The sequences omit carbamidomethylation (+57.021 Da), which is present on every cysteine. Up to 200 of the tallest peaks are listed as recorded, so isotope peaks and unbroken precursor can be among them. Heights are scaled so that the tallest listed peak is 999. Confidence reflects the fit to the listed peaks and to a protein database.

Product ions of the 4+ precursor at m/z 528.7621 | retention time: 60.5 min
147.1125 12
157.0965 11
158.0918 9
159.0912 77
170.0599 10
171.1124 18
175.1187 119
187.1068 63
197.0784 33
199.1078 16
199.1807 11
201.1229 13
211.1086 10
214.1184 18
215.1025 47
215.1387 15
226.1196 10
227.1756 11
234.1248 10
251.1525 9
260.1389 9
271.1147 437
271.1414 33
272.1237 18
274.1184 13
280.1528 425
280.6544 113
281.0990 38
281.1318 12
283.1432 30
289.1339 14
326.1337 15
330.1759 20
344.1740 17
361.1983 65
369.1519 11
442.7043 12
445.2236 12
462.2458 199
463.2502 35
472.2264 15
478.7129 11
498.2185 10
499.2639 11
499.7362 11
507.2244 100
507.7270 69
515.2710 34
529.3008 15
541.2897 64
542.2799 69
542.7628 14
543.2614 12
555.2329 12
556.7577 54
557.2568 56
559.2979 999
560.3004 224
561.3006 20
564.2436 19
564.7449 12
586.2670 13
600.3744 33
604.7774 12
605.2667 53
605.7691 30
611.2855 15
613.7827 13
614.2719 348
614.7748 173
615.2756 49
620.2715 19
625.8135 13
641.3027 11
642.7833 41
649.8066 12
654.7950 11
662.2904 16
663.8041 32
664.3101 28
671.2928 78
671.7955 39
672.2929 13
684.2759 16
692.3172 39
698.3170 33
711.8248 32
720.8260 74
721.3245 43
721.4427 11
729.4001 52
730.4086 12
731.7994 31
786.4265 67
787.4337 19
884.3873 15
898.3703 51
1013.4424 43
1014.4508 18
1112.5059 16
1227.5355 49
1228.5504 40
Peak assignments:
- y1 +R, 175.1187
- y2 +W, 361.1983
- y3 +T, 462.2458
- y4 +P, 559.2979
- y4++, 280.1528
- y6 +GL, 729.4001
- y7 +G, 786.4265
- b2 +SK[+114.0429], 330.1759
- b5 +GSH, 611.2855
- b6 +S, 698.3170
- b7++ +W, 442.7043
- b8 +E, 1013.4424
- b8++, 507.2244
- b9 +V, 1112.5059
- b9++, 556.7577
- b10 +D, 1227.5355
- b10++, 614.2719
- b11++ +V, 663.8041
- b12++ +G, 692.3172
- b13++ +G, 720.8260
- y1-NH3, 158.0918
- y2-NH3, 344.1740
- y3-NH3, 445.2236
- y4-H2O, 541.2897
- b8-H2O++, 498.2185
- b10-H2O++, 605.2667
- b11-H2O++, 654.7950
- b13-H2O++, 711.8248
- internal VG, 157.0965
- internal GL, 171.1124
- internal VD-CO, 187.1068
- internal PT, 199.1078
- internal VGG, 214.1184
- internal VD, 215.1025
- internal DVG, 272.1237
- internal SW, 274.1184
- internal GSHS, 369.1519
- imm(W), 159.0912
- y4++ isotope, 280.6544
- y3 isotope, 463.2502
- b8++ isotope, 507.7270
- b9++ isotope, 557.2568
- y4 isotope, 560.3004
- y4 2nd isotope, 561.3006
- b10-H2O++ isotope, 605.7691
- b10++ isotope, 614.7748
- b10++ 2nd isotope, 615.2756
- b11++ isotope, 664.3101
- b13++ isotope, 721.3245
- y6 isotope, 730.4086
- y7 isotope, 787.4337
- b8 isotope, 1014.4508
Suggested sequence: SK[+114.0429]GSHSWEVDVGGLPTWR [0.99]
Formula: C93H138N28O29
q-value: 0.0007
Source protein: E3 ubiquitin-protein ligase TRIM35 (Trim35, Q8C006)
Protein's organism: Mus musculus
Neutral mass: 2111.019 Da
Cleavage: one end was not made by the enzyme
Residues the ladder does not order: S1-K2, G3-H5

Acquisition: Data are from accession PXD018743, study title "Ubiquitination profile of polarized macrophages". Organism(s): Mus musculus. Sample details: material: macrophages; treatment: lipopolysaccharide; extract: K-ε-GG ubiquitin remnant peptide enrichment. enzyme=trypsin. Spectra were recorded on Q Exactive using HCD fragmentation.